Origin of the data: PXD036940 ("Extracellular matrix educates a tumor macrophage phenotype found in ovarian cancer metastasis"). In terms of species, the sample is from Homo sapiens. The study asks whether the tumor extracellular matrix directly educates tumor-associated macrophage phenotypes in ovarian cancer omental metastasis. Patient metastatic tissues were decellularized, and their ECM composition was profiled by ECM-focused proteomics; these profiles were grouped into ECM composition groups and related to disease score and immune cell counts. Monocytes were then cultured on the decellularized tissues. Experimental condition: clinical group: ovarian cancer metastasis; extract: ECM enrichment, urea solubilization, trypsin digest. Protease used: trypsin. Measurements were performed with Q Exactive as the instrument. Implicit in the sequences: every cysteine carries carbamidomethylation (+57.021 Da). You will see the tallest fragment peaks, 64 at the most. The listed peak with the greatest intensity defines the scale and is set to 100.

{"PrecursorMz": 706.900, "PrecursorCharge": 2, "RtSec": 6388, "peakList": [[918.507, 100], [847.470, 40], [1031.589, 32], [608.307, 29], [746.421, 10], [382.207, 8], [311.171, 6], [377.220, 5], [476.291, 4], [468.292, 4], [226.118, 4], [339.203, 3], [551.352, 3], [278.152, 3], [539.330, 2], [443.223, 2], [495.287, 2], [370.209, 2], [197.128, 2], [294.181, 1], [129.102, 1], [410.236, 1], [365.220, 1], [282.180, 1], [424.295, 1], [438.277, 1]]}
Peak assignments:
y2	278.15
y3	377.22
y4	476.29
y7	746.42
y8	847.47
y9	918.51
y10	1031.59
b3	311.17
b4	382.21
b5	495.29
a1	129.10
internal GPA	226.12
internal PAL	282.18
internal GPAL	339.20
internal GNVV	370.21
Candidate sequences:
1) [Carbamyl]-LGPALATGNVVVMK	0.85
Molecular formula: C62H109N17O18S; Share of listed intensity explained: 82%; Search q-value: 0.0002; From protein: Aldehyde dehydrogenase, mitochondrial (ALDH2, P05091); Location: 196-209; Neutral mass: 1411.785 Da; Order taken from the database: L1-P3, G8-V10, M13-K14